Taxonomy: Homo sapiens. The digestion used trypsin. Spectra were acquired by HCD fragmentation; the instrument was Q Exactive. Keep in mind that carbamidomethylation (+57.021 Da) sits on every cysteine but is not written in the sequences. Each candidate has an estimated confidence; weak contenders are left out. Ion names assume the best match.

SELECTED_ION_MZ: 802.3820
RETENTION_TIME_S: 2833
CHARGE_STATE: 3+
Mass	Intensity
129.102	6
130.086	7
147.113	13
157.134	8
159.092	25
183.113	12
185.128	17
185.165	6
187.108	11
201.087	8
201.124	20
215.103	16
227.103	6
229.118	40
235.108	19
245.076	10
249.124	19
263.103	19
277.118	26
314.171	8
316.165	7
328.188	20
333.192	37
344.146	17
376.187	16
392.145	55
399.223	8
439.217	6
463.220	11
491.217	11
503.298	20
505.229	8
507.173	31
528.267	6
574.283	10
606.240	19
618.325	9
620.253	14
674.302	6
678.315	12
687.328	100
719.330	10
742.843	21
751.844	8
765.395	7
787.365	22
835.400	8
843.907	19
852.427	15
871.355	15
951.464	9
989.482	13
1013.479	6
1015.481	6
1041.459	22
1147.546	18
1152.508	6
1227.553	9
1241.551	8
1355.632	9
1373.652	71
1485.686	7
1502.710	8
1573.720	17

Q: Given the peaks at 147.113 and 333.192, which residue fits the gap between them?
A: The match is tryptophan (W): gap 186.079, residue mass 186.079.

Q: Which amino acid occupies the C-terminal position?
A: It is lysine (K).

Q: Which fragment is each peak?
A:
mz,ion
687.33,y12 2+
1373.65,y12
392.15,DFE internal
229.12,b2
333.19,y2
507.17,DFED internal
277.12,FE internal
159.09,imm W
787.37,y14 2+
742.84,y13-H2O 2+
503.30,y4
201.12,a2
328.19,DVI internal
263.10,DF internal
235.11,SF internal
843.91,y15 2+
249.12,FE-CO internal
1147.55,y10
185.13,IA internal
344.15,EDV internal
1573.72,y14
215.10,DV internal
376.19,b3
852.43,y7
620.25,b5
147.11,y1
989.48,y8
678.32,y12-H2O 2+
491.22,FEDV internal
187.11,DV-CO internal
719.33,b6
245.08,ED internal
574.28,y10 2+
1355.63,y12-H2O
618.33,y5
157.13,IA-CO internal
201.09,AE internal
399.22,DVIA internal
751.84,y13 2+
1502.71,y13
505.23,b4
835.40,y7-NH3
314.17,IAE internal
765.40,y6
316.17,y2-NH3
130.09,y1-NH3
1485.69,y13-NH3
129.10,y1-H2O
227.10,EP internal
1015.48,y18 2+

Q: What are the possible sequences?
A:
1) IDFEDVIAEPEGTHSFDGIWK - 99%

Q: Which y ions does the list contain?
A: y1, y2, y4, y5, y6, y7, y8, y10, y12, y13, y14, y15 and y18.

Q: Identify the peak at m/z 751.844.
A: The ion at m/z 751.844 is y13 2+, corresponding to the last 13 residues (EPEGTHSFDGIWK), charge 2+.

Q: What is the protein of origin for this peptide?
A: Caveolin-1 (CAV1, Q03135), residues 66 to 86.